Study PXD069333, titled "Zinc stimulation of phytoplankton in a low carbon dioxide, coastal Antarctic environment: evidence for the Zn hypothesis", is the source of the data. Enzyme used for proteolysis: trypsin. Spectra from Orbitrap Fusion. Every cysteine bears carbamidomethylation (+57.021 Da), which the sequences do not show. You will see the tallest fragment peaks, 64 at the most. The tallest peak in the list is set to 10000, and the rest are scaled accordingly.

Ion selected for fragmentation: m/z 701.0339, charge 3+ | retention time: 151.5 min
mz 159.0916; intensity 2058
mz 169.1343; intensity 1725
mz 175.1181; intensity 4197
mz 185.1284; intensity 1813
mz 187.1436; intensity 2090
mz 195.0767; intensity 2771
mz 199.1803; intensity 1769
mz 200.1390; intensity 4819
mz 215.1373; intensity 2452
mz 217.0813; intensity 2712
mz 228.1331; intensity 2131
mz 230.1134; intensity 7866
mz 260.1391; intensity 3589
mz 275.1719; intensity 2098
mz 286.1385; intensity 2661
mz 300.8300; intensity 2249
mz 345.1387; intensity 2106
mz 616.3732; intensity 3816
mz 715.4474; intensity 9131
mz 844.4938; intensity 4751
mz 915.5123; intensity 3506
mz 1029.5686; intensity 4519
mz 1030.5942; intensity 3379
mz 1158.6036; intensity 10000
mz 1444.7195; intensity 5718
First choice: TQDTLVDAVENAEVAEIKR
Certainty: very high, 99%
Chemical formula: C88H149N25O34
Calculated mass: 2100.0699 Da
Error: +4.8 ppm
Intensity explained: 69%
Cleavages seen: 9 of 18
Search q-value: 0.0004
Stretches of unproven order: T1-Q2, T4-V9, A15-K18
Peak identities: y1 at 175.1181 | int. TL-CO at 187.1436 | y3-NH3++ at 200.1390 | int. TL at 215.1373 | int. DT at 217.0813 | b2 at 230.1134 | int. VDA at 286.1385 | b3 at 345.1387 | y5 at 616.3732 | y6 at 715.4474 | y7 at 844.4938 | y8 at 915.5123 | y9 at 1029.5686 | y10 at 1158.6036